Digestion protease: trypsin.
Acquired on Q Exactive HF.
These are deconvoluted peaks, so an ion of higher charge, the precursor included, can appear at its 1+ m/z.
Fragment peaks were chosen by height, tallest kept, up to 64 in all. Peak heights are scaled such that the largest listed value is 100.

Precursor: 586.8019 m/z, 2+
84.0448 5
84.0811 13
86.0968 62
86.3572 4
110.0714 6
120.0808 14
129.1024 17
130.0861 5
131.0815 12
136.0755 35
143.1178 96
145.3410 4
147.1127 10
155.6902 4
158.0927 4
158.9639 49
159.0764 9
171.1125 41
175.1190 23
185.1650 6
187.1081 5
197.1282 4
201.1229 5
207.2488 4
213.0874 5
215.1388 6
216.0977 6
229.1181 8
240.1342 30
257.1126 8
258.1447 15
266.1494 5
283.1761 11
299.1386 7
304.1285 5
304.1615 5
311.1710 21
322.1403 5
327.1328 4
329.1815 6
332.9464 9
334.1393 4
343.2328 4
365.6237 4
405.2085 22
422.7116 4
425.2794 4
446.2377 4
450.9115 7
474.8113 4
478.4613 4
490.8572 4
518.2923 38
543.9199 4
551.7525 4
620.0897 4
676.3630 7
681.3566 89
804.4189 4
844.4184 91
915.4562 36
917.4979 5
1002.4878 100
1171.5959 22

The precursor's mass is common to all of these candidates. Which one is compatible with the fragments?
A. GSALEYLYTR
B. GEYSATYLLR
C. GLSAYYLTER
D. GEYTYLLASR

Option C. Matched fragment ions of the b and y series: 5 for A, 1 for B, 12 for C and 1 for D.

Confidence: 99%
Fragment matches:
84.0448  immonium E-H2O
86.0968  immonium L/I
131.0815  internal SA-CO
136.0755  immonium Y
143.1178  a2
158.0927  y1-NH3
159.0764  internal SA
171.1125  b2
175.1190  y1
197.1282  internal LT-H2O
201.1229  internal LS
215.1388  internal LT
240.1342  b3-H2O
258.1447  b3
299.1386  internal YY-CO
304.1285  internal SAY-H2O
304.1615  y2
311.1710  b4-H2O
322.1403  internal SAY
327.1328  internal YY
329.1815  b4
405.2085  y3
422.7116  y6^2
518.2923  y4
681.3566  y5
844.4184  y6
915.4562  y7
1002.4878  y8